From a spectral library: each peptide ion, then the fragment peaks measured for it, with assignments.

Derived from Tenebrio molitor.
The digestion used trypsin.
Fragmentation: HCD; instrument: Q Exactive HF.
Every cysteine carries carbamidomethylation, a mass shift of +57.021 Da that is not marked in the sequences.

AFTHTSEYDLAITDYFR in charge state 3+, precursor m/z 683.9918
- 110.072: 39 immonium H
- 120.081: 75 immonium F
- 129.102: 61
- 136.076: 75 immonium Y
- 147.113: 24
- 157.133: 17
- 159.091: 32
- 175.119: 47 y(1)
- 183.149: 23
- 197.129: 28 internal IT-H2O
- 199.180: 33
- 201.124: 20
- 211.143: 19
- 215.139: 17 internal IT
- 216.098: 27
- 226.118: 18
- 230.150: 20
- 310.212: 21
- 355.070: 19
- 359.028: 33
- 429.089: 23
- 469.313: 25
- 485.251: 55 y(3)
- 540.277: 22
- 559.281: 17
- 600.276: 33 y(4)
- 611.314: 48
- 641.376: 46
- 695.417: 20
- 701.326: 100 y(5)
- 724.406: 18
- 774.345: 19 b(7)
- 787.446: 21
- 814.410: 67 y(6)
- 854.485: 53
- 885.446: 41 y(7)
- 957.514: 21
- 1052.429: 66 b(9)
- 1061.564: 35
- 1236.552: 17 b(11)
ID confidence: confident

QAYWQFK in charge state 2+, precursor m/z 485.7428
- 110.072: 11
- 120.081: 31 immonium F
- 129.102: 85 y(1)-H2O
- 130.065: 13
- 130.086: 21 y(1)-NH3
- 136.076: 100 immonium Y
- 147.113: 31 y(1)
- 154.097: 15
- 155.081: 22
- 157.097: 22
- 159.091: 40 immonium W
- 167.093: 23
- 172.108: 11 a(2)
- 175.119: 27
- 182.092: 20 b(2)-H2O
- 199.980: 25
- 212.103: 11
- 294.181: 34 y(2)
- 315.141: 11
- 345.155: 10 b(3)-H2O
- 350.149: 10 internal YW
- 368.188: 10
- 390.229: 9
- 399.234: 26
- 404.230: 15 y(3)-H2O
- 405.212: 21 y(3)-NH3
- 422.239: 13 y(3)
- 473.283: 67
- 476.736: 23 precursor-H2O²⁺
- 478.206: 8 internal YWQ
- 586.368: 30
- 608.319: 31 y(4)
- 645.407: 11
- 659.293: 14 b(5)-H2O
- 687.414: 48
- 771.380: 15 y(5)
- 774.450: 11
- 797.464: 11
- 798.455: 12
- 815.472: 24
ID confidence: confident

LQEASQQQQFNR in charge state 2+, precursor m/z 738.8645
- 129.103: 62
- 131.118: 53
- 136.075: 14
- 147.113: 21
- 175.119: 71 y(1)
- 176.021: 16
- 178.053: 51
- 187.144: 15
- 201.025: 15
- 201.059: 72
- 215.140: 17
- 218.060: 17
- 225.122: 41 b(2)-NH3
- 242.150: 83 b(2)
- 244.166: 52
- 267.149: 14
- 289.161: 19 y(2)
- 295.145: 24
- 296.148: 25
- 302.559: 15
- 341.219: 16
- 366.182: 15
- 367.184: 16
- 371.193: 28 b(3)
- 384.976: 15
- 434.149: 15
- 436.229: 28 y(3)
- 495.244: 15
- 564.288: 27 y(4)
- 648.349: 24
- 673.316: 24 y(11)-H2O²⁺
- 692.344: 42 y(5)
- 721.348: 35
- 722.332: 26
- 820.408: 36 y(6)
- 821.401: 20
- 948.454: 29 y(7)
- 1035.499: 60 y(8)
- 1106.544: 56 y(9)
- 1235.578: 100 y(10)
ID confidence: confident